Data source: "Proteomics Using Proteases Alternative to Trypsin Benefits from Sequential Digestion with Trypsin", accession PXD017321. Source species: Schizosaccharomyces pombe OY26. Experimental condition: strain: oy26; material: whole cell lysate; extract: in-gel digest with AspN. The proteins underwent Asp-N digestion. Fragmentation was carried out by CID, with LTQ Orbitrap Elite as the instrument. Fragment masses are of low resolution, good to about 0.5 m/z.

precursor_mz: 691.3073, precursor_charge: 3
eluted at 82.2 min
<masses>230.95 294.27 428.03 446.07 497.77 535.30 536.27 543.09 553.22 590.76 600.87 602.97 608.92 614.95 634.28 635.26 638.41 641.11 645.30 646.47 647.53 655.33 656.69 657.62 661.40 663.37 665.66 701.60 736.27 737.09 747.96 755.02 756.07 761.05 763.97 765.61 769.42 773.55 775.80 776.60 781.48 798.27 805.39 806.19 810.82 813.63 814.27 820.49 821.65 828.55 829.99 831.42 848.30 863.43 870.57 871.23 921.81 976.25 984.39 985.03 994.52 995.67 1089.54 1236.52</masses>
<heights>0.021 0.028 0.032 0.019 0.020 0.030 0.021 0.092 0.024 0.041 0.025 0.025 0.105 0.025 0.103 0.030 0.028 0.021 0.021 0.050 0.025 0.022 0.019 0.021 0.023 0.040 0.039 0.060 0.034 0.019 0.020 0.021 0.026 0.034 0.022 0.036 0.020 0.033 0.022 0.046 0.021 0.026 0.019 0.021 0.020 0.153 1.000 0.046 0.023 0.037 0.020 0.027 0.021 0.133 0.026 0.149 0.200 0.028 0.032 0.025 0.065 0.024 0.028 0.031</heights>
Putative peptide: DDTNPEAEEERYFESIK
Probability: 0.99
Modified residues: none
Formula: C88H130N22O36
Monoisotopic mass: 2070.9018 Da
Matched intensity: 48%
Bond coverage: 6 of 16
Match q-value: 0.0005
From protein: Probable glutamine--tRNA ligase (qrs1, Q9Y7Y8)
Position in protein: 302-318
Organism: Schizosaccharomyces pombe
Measured neutral mass: 2070.900 Da
Order not shown by the fragments: E6-E8, E9-E14, S15-K17
Assigned peaks: 230.95 (b2); 446.07 (b4); 543.09 (b5 or y13^3); 600.87 (y9^2); 765.61 (y12^2); 769.42 (y6-NH3); 814.27 (y13^2); 863.43 (b14^2); 871.23 (y14^2); 921.81 (y15^2)